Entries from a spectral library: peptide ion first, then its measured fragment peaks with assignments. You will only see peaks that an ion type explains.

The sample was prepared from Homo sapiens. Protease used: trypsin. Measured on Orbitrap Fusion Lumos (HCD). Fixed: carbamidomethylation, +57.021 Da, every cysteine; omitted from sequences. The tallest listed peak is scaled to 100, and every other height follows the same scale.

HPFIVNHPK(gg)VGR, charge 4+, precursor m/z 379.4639
158.091 = 11.4 = y1-NH3
175.119 = 43.4 = y1
232.140 = 19.8 = y2
235.118 = 66.2 = b2
331.209 = 18.3 = y3
335.700 = 14.4 = y5 2+
364.177 = 92.8 = b3-H2O
382.188 = 51.4 = b3
495.273 = 15.8 = b4
670.399 = 100.0 = y5
Chance of being right: 99%

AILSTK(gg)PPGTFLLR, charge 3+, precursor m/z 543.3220
157.133 = 41.1 = a2
175.119 = 3.7 = y1
185.128 = 20.5 = b2
402.240 = 6.3 = y7 2+
431.223 = 14.1 = int(STK(gg))
441.767 = 5.6 = y8-H2O 2+
450.770 = 29.0 = y8 2+
548.350 = 4.0 = y4
563.331 = 6.5 = y9-NH3 2+
571.832 = 4.3 = y9 2+
706.426 = 8.5 = y6
785.461 = 7.7 = y7-H2O
803.478 = 21.7 = y7
882.530 = 7.8 = y8-H2O
900.531 = 100.0 = y8
Chance of being right: 99%